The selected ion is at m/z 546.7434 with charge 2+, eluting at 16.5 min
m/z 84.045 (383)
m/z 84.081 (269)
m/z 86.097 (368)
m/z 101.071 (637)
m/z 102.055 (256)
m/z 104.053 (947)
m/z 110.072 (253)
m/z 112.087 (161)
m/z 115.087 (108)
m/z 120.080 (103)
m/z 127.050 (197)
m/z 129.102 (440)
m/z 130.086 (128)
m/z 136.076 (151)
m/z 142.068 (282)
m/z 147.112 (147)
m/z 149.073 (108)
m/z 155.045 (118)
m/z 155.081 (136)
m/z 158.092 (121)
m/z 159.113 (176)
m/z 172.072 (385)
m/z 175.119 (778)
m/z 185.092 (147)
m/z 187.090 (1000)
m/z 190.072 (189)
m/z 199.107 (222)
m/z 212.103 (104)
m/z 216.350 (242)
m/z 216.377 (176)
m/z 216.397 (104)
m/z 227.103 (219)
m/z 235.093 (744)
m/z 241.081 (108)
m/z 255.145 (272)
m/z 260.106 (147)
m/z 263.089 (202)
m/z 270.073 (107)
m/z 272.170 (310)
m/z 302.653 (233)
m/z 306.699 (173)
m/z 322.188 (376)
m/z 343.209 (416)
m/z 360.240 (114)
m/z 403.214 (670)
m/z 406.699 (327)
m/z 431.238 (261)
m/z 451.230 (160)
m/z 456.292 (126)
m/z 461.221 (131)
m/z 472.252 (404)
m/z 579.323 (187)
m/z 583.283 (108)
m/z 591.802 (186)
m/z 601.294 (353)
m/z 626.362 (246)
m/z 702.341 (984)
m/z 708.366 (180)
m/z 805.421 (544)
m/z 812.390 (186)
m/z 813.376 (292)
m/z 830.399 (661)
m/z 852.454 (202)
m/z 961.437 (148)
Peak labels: 175.119: y1 | 272.170: y2 | 343.209: y3 | 472.252: y4 | 601.294: y5 | 702.341: y6 | 830.399: y7 | 961.437: y8 | 263.089: b2 | 158.092: y1-NH3 | 255.145: y2-NH3 | 583.283: y5-H2O | 812.390: y7-H2O | 813.376: y7-NH3 | 406.699: y7-H2O++ | 235.093: a2 | 84.045: immonium E-H2O | 101.071: immonium Q | 102.055: immonium E | 104.053: immonium M | 112.087: immonium R-NH3
Assignment: MMQTEEAPR 99%
Mods: none
Molecular formula: C43H73N13O16S2
Theoretical neutral mass: 1091.4740 Da
Precursor error: -1.6 ppm
Share of listed intensity explained: 47%
Organism: Echinococcus multilocularis
Observed mass: 1091.472 Da
Residues the ladder does not order: none

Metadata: Species of origin: Echinococcus multilocularis. Experimental condition: material: metacestode vesicle tissue; method: nanoLC C18, Q Exactive, data-dependent label-free. Proteolysis was carried out with trypsin. Fragmentation: HCD.